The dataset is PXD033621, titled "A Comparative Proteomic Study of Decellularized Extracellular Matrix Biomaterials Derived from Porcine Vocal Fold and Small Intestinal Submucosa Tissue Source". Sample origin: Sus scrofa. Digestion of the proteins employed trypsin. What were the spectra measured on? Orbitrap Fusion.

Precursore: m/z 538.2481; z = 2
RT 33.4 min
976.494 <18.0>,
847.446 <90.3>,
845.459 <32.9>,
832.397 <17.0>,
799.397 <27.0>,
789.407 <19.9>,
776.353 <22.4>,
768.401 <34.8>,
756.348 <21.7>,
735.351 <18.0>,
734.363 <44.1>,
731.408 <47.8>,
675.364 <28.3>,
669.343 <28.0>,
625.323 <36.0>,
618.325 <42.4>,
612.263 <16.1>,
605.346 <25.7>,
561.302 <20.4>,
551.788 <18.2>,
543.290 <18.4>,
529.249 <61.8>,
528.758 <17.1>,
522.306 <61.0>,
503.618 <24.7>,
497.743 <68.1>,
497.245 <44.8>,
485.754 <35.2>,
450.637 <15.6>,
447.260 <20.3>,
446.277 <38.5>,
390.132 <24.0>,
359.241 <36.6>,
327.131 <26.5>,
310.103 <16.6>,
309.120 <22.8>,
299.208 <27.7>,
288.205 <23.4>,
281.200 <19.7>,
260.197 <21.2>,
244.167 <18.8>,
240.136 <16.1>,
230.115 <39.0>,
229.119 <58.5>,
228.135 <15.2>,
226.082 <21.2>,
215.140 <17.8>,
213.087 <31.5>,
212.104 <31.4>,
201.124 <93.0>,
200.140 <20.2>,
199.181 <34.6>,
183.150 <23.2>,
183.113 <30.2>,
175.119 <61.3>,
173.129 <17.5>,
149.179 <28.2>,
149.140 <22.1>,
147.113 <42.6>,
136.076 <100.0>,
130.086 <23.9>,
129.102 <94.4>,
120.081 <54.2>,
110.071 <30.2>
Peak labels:
  175.12 y1
  288.21 y2
  359.24 y3
  522.31 y4
  669.34 y5
  605.35 y5-CH4SO
  226.08 b2-H2O
  390.13 b3-NH3
  529.25 parent-H2O 2+
  136.08 immonium Y
Putative peptide: QDYM[+15.9949]YALR (0.99)
Modifications: oxidation on M4 | Formula: C47H70N12O15S | Monoisotopic mass: 1074.4804 Da | Error: +1.1 ppm | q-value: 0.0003 | Neutral mass: 1074.482 Da